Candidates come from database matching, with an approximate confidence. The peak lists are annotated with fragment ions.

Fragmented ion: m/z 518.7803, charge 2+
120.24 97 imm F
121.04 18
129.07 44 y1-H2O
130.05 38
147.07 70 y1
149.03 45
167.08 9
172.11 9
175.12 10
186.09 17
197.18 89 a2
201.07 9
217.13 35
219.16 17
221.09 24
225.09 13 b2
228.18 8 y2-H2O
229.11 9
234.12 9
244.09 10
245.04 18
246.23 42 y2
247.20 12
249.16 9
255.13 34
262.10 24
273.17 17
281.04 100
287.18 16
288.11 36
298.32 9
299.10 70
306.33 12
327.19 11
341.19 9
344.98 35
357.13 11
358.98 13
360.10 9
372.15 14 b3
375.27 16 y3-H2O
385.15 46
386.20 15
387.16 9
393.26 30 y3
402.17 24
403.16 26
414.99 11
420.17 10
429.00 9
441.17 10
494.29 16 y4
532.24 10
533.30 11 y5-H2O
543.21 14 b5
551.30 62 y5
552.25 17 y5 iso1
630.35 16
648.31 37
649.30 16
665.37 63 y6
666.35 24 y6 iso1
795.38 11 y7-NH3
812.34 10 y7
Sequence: (-17.03)-QIFNGTFVK (99%)
Modifications: ammonia loss on the N-terminus | Molecular formula: C50H73N11O13 | Monoisotopic mass: 1035.5389 Da | Intensity explained: 41% | Bond coverage: 7 of 8 | Order not shown by the fragments: Q1-I2

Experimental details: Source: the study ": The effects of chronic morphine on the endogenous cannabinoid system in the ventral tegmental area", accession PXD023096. The sample was sourced from Rattus norvegicus. Acquisition instrument: Orbitrap Fusion Lumos. MS2 resolution: low (0.5 m/z tolerance).